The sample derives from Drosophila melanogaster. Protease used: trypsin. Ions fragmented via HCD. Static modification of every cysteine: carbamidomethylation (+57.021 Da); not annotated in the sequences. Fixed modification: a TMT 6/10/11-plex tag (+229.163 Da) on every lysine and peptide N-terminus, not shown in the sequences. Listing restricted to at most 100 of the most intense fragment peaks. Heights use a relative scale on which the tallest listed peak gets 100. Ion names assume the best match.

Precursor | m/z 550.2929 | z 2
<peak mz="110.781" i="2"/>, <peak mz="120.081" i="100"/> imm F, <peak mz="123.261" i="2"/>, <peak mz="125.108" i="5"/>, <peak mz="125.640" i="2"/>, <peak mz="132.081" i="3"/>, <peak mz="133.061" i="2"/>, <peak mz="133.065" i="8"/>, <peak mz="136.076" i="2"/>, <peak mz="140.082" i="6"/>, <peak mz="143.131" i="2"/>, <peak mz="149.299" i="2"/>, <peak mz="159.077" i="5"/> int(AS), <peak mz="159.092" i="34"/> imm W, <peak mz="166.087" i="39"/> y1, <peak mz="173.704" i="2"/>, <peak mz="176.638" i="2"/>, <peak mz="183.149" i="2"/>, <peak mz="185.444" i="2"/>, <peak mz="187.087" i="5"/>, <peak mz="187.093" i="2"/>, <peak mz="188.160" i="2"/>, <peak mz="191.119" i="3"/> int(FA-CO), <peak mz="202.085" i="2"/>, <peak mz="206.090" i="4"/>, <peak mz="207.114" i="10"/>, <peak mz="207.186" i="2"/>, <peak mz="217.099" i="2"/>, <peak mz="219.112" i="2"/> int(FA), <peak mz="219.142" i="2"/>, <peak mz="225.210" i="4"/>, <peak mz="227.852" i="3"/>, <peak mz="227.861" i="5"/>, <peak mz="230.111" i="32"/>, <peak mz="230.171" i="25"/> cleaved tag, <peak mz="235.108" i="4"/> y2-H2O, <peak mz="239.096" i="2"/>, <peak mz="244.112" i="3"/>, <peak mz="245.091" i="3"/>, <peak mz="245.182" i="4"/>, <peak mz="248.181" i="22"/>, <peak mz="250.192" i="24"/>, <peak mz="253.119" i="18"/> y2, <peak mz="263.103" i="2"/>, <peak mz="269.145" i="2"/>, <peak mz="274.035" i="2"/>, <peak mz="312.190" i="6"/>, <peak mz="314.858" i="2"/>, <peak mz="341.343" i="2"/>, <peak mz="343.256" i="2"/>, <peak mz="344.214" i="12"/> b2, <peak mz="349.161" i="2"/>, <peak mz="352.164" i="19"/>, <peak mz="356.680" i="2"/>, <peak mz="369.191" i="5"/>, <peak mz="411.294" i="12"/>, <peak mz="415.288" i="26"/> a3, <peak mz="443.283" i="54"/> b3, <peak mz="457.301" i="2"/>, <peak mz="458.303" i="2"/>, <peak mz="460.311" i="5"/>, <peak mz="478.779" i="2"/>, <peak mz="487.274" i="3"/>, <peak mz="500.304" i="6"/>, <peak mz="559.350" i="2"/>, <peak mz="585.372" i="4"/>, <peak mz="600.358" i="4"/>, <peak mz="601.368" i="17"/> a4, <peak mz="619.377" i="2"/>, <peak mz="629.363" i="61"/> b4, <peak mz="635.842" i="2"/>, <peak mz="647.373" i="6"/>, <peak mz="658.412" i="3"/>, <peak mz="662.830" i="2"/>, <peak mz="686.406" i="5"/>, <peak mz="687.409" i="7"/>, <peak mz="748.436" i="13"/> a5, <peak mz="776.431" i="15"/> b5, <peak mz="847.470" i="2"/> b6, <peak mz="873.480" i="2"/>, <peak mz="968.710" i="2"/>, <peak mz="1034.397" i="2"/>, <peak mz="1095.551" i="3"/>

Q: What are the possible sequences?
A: GGVWFASF
Reliability: firm, 98%

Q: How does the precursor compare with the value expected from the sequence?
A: That is an error of +1.0 ppm, since the calculated m/z is 550.2923.